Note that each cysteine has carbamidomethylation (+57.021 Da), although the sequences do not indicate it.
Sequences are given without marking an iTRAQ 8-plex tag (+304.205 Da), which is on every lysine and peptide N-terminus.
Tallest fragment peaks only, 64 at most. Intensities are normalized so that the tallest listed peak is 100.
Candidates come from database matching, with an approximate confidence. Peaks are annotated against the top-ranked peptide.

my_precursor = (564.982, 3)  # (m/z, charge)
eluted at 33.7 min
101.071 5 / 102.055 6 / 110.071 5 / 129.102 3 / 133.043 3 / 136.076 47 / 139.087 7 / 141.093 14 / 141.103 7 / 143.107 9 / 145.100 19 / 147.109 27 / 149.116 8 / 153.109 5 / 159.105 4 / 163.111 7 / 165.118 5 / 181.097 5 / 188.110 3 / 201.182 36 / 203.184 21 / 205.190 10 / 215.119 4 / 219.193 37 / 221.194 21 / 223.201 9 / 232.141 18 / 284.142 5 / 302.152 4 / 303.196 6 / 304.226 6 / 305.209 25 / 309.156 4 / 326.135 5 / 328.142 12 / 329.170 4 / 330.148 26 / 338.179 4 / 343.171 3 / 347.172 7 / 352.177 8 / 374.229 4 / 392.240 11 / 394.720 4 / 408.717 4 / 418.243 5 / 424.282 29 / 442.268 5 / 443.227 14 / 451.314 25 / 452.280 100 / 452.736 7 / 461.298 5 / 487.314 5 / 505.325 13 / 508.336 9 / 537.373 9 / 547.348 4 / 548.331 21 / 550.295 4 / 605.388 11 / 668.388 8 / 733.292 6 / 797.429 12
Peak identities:
101.071  Imm-Q
102.055  Imm-E
136.076  Imm-Y
303.196  y3++
305.209  whole tag
392.240  b1
451.314  y1
487.314  b2-H2O
505.325  b2
508.336  y2
605.388  y3
668.388  b3
797.429  b4
Peptide matches: {"SIYEYQPGK": "99%"}
Formula: C64[13C]14H121N17[15N]2O22
Share of listed intensity explained: 23%
Cleavages seen: 7 of 8
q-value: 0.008
Measured neutral mass: 1691.924 Da
Stretches of unproven order: Y5-Q6

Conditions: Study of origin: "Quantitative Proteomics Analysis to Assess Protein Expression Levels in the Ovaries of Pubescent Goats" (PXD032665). The specimen is from Capra hircus. The sample: strain: Anhui white goat; material: ovary; itraq mix: prepubertal and pubertal ovaries. Digest: trypsin. Analysis was carried out on Q Exactive HF.